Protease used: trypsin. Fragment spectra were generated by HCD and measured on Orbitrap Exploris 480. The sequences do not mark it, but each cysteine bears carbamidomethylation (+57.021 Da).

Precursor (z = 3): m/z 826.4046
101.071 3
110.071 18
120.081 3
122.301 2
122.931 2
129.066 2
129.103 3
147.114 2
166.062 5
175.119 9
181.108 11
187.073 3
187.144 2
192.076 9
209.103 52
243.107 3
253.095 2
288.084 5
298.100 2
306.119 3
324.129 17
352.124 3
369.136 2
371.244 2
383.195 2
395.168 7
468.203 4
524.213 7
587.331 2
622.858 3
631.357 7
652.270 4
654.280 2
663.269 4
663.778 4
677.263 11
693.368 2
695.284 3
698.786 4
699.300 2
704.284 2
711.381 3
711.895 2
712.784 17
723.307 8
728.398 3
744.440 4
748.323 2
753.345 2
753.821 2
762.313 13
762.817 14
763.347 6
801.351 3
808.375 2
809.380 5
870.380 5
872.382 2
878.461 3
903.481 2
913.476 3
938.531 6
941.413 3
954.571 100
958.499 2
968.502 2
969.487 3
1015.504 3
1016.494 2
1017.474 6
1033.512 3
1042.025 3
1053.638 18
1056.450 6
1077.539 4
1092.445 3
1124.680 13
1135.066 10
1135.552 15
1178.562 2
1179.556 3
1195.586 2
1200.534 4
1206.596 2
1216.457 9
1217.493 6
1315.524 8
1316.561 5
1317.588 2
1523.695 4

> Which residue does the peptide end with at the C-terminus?
Arginine [R].

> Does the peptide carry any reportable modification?
Nope.

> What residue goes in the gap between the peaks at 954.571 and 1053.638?
Measured gap 99.067 versus residue mass 99.068: a match to valine (V).

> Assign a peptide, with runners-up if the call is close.
AHDAEQAFADCHAVPLLSQQIR
Assignment confidence: almost certain, 99%

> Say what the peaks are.
y_1 at 175.119; y_5 at 631.357; y_6 at 744.440; y_8 at 954.571; y_9 at 1053.638; y_10 at 1124.680; y_12^2+ at 711.381; y_16^2+ at 913.476; y_18^2+ at 1042.025; y_19^2+ at 1077.539; y_20^2+ at 1135.066; b_2 at 209.103; b_3 at 324.129; b_4 at 395.168; b_5 at 524.213; b_6 at 652.270; b_7 at 723.307; b_8 at 870.380; b_9 at 941.413; b_10 at 1056.450; b_11 at 1216.457; b_12^2+ at 677.263; b_13^2+ at 712.784; b_14^2+ at 762.313; y_11-17^2+ at 622.858; y_17-18^2+ at 968.502; y_18-17^2+ at 1033.512; b_3-18 at 306.119; b_13-17^2+ at 704.284; b_14-17^2+ at 753.821; a_2 at 181.108; internal DA at 187.073; internal HD at 253.095; internal CHA at 369.136; internal CHAV at 468.203; Imm-Q at 101.071; Imm-H at 110.071; Imm-F at 120.081; b_14^2+ iso1 at 762.817

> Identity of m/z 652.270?
The peak at m/z 652.270 is b_6: the first 6 residues (AHDAEQ), charge 1+.

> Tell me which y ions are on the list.
y1, y5, y6, y8, y9, y10, y12, y16, y18, y19 and y20.

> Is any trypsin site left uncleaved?
None present.

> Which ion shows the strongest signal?
At m/z 954.571 the ion is y_8, which denotes the last 8 residues (PLLSQQIR), charge 1+.